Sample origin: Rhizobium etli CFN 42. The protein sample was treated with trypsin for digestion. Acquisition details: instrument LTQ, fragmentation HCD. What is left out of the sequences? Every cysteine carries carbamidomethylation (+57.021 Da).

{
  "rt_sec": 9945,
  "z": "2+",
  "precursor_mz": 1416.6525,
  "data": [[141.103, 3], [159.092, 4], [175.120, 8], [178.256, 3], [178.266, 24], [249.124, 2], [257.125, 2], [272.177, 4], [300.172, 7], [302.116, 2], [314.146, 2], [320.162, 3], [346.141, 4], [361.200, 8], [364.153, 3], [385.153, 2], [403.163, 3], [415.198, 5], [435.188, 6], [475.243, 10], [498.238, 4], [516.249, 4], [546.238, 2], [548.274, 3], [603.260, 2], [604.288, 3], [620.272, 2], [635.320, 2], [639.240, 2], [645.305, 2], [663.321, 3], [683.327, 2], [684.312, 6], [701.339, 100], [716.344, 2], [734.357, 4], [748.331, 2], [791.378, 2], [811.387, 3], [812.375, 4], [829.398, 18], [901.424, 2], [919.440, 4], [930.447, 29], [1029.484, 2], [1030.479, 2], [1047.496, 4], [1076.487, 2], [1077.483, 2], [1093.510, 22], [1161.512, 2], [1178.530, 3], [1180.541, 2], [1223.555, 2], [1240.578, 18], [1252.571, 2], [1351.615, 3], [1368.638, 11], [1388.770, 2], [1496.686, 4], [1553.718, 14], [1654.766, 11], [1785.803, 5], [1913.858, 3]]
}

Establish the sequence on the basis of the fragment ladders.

Precursor neutral mass is 2831.290 Da (m/z 1416.6525, charge state 2+).

Starting from water plus a proton (19.018), the y series reads from the C-terminus:
y1 175.120: +156.102 = R
y2 361.200: +186.080 = W
y3 475.243: +114.043 = N
y4 604.288: +129.045 = E
y5 701.339: +97.051 = P
y6 829.398: +128.059 = Q
y7 930.447: +101.049 = T
y8 1093.510: +163.063 = Y
y9 1240.578: +147.068 = F
y10 1368.638: +128.060 = Q
y11 1496.686: +128.048 = Q
y12 1553.718: +57.032 = G
y13 1654.766: +101.048 = T
y14 1785.803: +131.037 = M
y15 1913.858: +128.055 = Q
From the end of the y ladder to the whole peptide (MH+): 918.44 = a stretch that the mass alone does not identify

b ions in order from the N-terminus, measured from a proton (1.007):
b2 300.172: +299.165 = tentatively L/I + W, order unknown
b3 415.198: +115.026 = D
b4 516.249: +101.051 = T
b5 663.321: +147.072 = F
b6 734.357: +71.036 = A
b7 791.378: +57.021 = G
b8 919.440: +128.062 = Q
b9 1047.496: +128.056 = Q
b10 1178.530: +131.034 = M

Sequence with mass gaps: [299.165]DTFAGQQMTGQQFYTQPENWR.

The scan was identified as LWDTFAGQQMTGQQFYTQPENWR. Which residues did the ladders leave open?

- LW: calculated 299.163, observed 299.165
Its calculated mass is 2831.276 Da, and the precursor gives 2831.290.

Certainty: 99%
Marked peaks: 159.09 is imm W, 175.12 is y1, 249.12 is TF internal, 257.13 is QQ internal, 272.18 is a2, 300.17 is b2, 302.12 is WD internal, 314.15 is GQQ internal, 320.16 is TFA internal, 346.14 is DTF-H2O internal, 361.20 is y2, 364.15 is DTF internal, 385.15 is WDT-H2O internal, 403.16 is WDT internal, 415.20 is b3, 435.19 is DTFA internal, 475.24 is y3, 498.24 is b4-H2O, 516.25 is b4, 604.29 is y4, 635.32 is a5, 645.31 is b5-H2O, 663.32 is b5, 683.33 is y5-H2O, 684.31 is y5-NH3, 701.34 is y5, 716.34 is b6-H2O, 734.36 is b6, 791.38 is b7, 811.39 is y6-H2O, 812.38 is y6-NH3, 829.40 is y6, 901.42 is b8-H2O, 919.44 is b8, 930.45 is y7, 1029.48 is b9-H2O, 1030.48 is b9-H2O 13C, 1047.50 is b9, 1076.49 is y8-NH3, 1077.48 is y8-NH3 13C, 1093.51 is y8, 1161.51 is b10-NH3, 1178.53 is b10, 1223.56 is y9-NH3, 1240.58 is y9, 1351.62 is y10-NH3, 1368.64 is y10, 1496.69 is y11, 1553.72 is y12, 1654.77 is y13, 1785.80 is y14, 1913.86 is y15